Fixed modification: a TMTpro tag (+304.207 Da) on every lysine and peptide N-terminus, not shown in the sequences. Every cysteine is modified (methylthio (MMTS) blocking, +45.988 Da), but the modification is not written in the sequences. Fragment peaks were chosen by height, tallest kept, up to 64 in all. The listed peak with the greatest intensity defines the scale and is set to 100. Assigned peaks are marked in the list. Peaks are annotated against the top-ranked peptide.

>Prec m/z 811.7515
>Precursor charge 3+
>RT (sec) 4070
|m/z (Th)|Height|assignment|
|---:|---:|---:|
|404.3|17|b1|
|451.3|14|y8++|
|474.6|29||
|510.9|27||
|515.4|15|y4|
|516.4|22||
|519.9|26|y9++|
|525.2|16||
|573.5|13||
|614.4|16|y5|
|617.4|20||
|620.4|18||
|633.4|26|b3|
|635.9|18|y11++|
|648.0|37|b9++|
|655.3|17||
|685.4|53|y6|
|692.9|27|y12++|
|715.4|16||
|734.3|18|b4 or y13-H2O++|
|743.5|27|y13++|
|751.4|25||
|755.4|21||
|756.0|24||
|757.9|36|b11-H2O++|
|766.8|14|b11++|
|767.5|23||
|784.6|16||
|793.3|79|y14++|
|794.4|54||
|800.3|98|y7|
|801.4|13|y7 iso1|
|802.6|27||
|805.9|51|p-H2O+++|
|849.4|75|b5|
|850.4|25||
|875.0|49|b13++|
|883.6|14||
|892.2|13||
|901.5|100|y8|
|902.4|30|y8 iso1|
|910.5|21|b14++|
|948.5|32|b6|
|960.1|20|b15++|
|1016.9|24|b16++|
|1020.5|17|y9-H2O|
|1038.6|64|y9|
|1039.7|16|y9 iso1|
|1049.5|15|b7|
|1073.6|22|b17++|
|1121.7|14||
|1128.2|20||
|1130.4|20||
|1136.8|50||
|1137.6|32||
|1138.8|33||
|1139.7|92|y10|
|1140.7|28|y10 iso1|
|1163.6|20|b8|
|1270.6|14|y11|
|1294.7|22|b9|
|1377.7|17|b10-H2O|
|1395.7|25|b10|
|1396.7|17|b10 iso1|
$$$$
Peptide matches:
  VNDTDVTNMTHTDAVNLLR: near certain
Molecular formula: C95[13C]7H170N28[15N]2O36S; Monoisotopic mass: 2432.2290 Da; Precursor error: +1.5 ppm; Intensity explained: 69%; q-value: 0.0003; Species: Homo sapiens; Observed mass: 2432.233 Da; Order taken from the database: N2-D3, T4-D5, L18-R19

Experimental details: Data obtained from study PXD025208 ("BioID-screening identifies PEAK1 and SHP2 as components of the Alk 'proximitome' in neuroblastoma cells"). Species: Homo sapiens. Sample conditions: strain: neuroblastoma cell line expressing inducible ALK-BirA*; material: cells; extract: streptavidin pull-down of biotinylated proteins. The proteins were cleaved with trypsin. MS/MS on Orbitrap Fusion Lumos, fragmentation by CID. Fragment tolerance: 0.5 m/z.